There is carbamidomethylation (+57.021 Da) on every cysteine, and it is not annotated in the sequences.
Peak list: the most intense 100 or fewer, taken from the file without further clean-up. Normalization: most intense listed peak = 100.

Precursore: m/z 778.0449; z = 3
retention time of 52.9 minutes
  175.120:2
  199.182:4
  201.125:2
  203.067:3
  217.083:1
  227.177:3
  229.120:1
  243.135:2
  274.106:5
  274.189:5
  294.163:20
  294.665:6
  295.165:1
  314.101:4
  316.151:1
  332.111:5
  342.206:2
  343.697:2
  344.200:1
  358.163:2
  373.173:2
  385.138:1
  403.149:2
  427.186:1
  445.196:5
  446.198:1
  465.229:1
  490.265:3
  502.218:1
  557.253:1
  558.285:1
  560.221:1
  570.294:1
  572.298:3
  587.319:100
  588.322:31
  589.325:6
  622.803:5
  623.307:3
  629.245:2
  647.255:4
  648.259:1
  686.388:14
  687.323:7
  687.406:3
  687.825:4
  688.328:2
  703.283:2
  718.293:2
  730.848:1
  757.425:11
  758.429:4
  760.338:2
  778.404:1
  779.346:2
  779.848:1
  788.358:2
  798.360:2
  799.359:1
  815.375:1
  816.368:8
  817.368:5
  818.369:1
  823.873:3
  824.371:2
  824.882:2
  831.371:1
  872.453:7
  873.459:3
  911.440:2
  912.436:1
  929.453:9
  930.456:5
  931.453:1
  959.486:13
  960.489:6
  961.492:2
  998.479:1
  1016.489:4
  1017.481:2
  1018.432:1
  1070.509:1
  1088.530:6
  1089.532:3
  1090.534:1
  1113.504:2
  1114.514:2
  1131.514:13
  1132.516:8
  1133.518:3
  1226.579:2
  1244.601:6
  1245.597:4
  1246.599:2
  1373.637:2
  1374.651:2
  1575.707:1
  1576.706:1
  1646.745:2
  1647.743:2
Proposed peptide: LLDTEDELSDIQ[Deamidated]SDAVPSEVR
P(correct): 99%
Modified residues: deamidation on Q12 | Error: +7.0 ppm | Explained intensity: 88% | Bonds covered: 17 of 20 | Species: Homo sapiens | Observed mass: 2331.113 Da | Residues whose order the peaks leave open: T4-E5, S18-E19
Identified fragments: 175.120 [y1], 274.189 [y2], 490.265 [y4], 587.319 [y5], 294.163 [y5^2], 686.388 [y6], 343.697 [y6^2], 757.425 [y7], 872.453 [y8], 959.486 [y9], 1088.530 [y10], 227.177 [b2], 342.206 [b3], 572.298 [b5], 687.323 [b6], 816.368 [b7], 929.453 [b8], 1016.489 [b9], 1131.514 [b10], 1244.601 [b11], 1373.637 [b12], 1575.707 [b14], 1646.745 [b15], 570.294 [y5-NH3], 1070.509 [y10-H2O], 798.360 [b7-H2O], 911.440 [b8-H2O], 998.479 [b9-H2O], 1113.504 [b10-H2O], 1226.579 [b11-H2O], 199.182 [a2], 201.125 [internal LS], 203.067 [internal SD], 217.083 [internal DT], 229.120 [internal LD], 243.135 [internal EL], 274.106 [internal SDA], 314.101 [internal Q[Deamidated]SD-H2O], 316.151 [internal LSD], 332.111 [internal Q[Deamidated]SD], 358.163 [internal DEL], 373.173 [internal SDAV], 403.149 [internal Q[Deamidated]SDA], 445.196 [internal DELS], 294.665 [y5^2 13C], 295.165 [y5^2 13C2], 344.200 [y6^2 13C], 446.198 [internal DELS 13C], 588.322 [y5 13C], 589.325 [y5 13C2], 688.328 [b6 13C], 758.429 [y7 13C], 799.359 [b7-H2O 13C], 817.368 [b7 13C], 818.369 [b7 13C2], 873.459 [y8 13C], 912.436 [b8-H2O 13C], 930.456 [b8 13C], 931.453 [b8 13C2], 960.489 [y9 13C], 961.492 [y9 13C2], 1089.532 [y10 13C], 1090.534 [y10 13C2], 1114.514 [b10-H2O 13C], 1132.516 [b10 13C], 1133.518 [b10 13C2], 1245.597 [b11 13C], 1246.599 [b11 13C2], 1374.651 [b12 13C], 1576.706 [b14 13C], 1647.743 [b15 13C]

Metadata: The biological source of the sample is Homo sapiens. Digestion was done with trypsin. The experiment used HCD for fragmentation.